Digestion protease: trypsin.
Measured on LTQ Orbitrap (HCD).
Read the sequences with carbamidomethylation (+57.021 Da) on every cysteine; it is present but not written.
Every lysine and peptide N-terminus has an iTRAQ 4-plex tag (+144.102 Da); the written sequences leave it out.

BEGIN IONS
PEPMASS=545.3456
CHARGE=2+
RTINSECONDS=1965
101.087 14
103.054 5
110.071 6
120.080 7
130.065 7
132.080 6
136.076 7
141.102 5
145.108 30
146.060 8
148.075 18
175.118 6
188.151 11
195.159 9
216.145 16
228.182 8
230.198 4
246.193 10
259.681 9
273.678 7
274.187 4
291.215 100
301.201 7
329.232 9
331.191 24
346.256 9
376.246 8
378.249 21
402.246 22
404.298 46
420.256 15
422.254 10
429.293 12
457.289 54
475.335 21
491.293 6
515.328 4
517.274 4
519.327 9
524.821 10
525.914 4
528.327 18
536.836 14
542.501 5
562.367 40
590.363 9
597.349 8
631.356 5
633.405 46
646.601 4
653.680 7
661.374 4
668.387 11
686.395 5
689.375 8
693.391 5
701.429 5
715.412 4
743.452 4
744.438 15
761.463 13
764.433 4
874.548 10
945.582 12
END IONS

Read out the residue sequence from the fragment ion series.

The precursor m/z of 545.3456 at charge 2+ translates to a neutral mass of 1088.677 Da.

Starting from water plus a proton (19.018), the y series reads from the C-terminus:
y1 291.215: +272.197 = K(+144.10)
y2 404.298: +113.083 = L/I
y3 475.335: +71.037 = A
y4 562.367: +87.032 = S
y5 633.405: +71.038 = A
y6 761.463: +128.058 = Q
y7 874.548: +113.085 = L/I
Delta (MH+ - last y): 215.14 = A with the terminal +144.10

Beginning at a proton (1.007), read the b ions from the N-terminus:
b1 216.145: +215.138 = A with the terminal +144.10
b2 329.232: +113.087 = L/I
b3 457.289: +128.057 = Q
b4 528.327: +71.038 = A
b6 686.395: +158.068 = perhaps A + S, or G + T (order unknown)
Gap between the last b ion and the whole peptide (MH+, less water): 385.28 = perhaps K(+144.10) + L/I (order unknown)

The peptide in the match is ALQASALK, at 1088.680 Da by calculation. Telling L from I takes more than these masses.

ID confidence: very strong, 99%
Peak identities: 291.215 y1, 457.289 b3, 404.298 y2, 633.405 y5, 562.367 y4, 145.108 whole tag, 475.335 y3, 528.327 b4, 216.145 b1, 744.438 y6-NH3, 536.836 precursor-NH3++, 761.463 y6, 429.293 a3, 668.387 b6-H2O, 188.151 a1, 874.548 y7, 329.232 b2, 597.349 b5-H2O, 686.395 b6, 274.187 y1-NH3, 743.452 y6-H2O